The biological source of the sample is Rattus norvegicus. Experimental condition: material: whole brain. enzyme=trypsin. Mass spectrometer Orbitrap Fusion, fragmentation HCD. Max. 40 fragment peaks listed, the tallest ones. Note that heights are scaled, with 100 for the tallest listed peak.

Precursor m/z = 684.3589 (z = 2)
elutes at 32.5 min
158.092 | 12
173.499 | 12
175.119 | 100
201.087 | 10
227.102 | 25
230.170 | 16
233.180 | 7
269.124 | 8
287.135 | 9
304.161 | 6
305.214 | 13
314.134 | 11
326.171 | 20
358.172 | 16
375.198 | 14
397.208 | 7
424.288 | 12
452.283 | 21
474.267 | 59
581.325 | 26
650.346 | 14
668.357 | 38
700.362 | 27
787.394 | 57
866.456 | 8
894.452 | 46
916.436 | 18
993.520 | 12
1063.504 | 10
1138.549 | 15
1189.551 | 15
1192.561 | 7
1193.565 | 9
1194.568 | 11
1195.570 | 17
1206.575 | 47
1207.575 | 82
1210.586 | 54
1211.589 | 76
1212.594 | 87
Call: [TMTpro]-FESPEVAER
Match confidence: 99%
Chemical formula: C54[13C]7H95N13[15N]2O20
Calculated mass: 1366.7053 Da
Backbone bonds with an ion: 7 of 8
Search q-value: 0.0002
Neutral mass: 1366.703 Da
Stretches of unproven order: P4-E5
Peak annotations: 175.119 = y1, 474.267 = y4, 787.394 = y7, 894.452 = b5, 668.357 = b3, 700.362 = y6, 581.325 = b2, 227.102 = PE internal, 452.283 = b1, 326.171 = PEV internal, 916.436 = y8, 358.172 = y3-NH3, 375.198 = y3, 650.346 = b3-H2O, 305.214 = intact tag, 158.092 = y1-NH3, 424.288 = a1, 993.520 = b6, 314.134 = ESP internal, 201.087 = AE internal, 287.135 = y2-NH3, 866.456 = a5, 397.208 = PEVA internal, 304.161 = y2